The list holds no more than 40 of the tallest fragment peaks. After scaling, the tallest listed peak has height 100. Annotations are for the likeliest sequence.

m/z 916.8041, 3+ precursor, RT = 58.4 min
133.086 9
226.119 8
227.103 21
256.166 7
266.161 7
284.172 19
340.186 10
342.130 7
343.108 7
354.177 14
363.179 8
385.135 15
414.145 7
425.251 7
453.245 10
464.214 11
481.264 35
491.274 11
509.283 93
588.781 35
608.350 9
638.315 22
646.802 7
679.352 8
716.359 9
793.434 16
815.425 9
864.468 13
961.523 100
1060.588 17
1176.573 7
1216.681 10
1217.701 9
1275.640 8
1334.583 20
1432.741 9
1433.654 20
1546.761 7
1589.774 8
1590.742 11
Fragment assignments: 961.523 [y9]; 509.283 [y4]; 481.264 [y9++]; 227.103 [int(PE)]; 1334.583 [b11]; 1433.654 [b12]; 284.172 [y2]; 1060.588 [y10]; 793.434 [y7]; 385.135 [b3]; 354.177 [int(PAGQ)]; 864.468 [y8]; 491.274 [y4-H2O]; 1216.681 [y12]; 340.186 [int(PEI)]; 453.245 [int(QVPQ)]; 608.350 [y5]; 363.179 [int(PQH)]; 226.119 [int(PQ)]; 256.166 [int(VVG)]; 266.161 [y2-H2O]
Leading candidate: (carb)-DPEIQEALHEEVVGVVPAGQVPQHK
Estimated confidence: 99%
Elemental formula: C120H190N34O40 | Theoretical neutral mass: 2747.3879 Da | Mass error: +1.0 ppm | Backbone bonds with an ion: 11 of 24 | Protein match: Sterol 26-hydroxylase, mitochondrial (CYP27A1, Q02318) | Position in protein: 354-378 | Neutral mass: 2747.390 Da

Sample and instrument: The material is from Homo sapiens. Protein digestion was performed with trypsin. The data were collected using HCD fragmentation.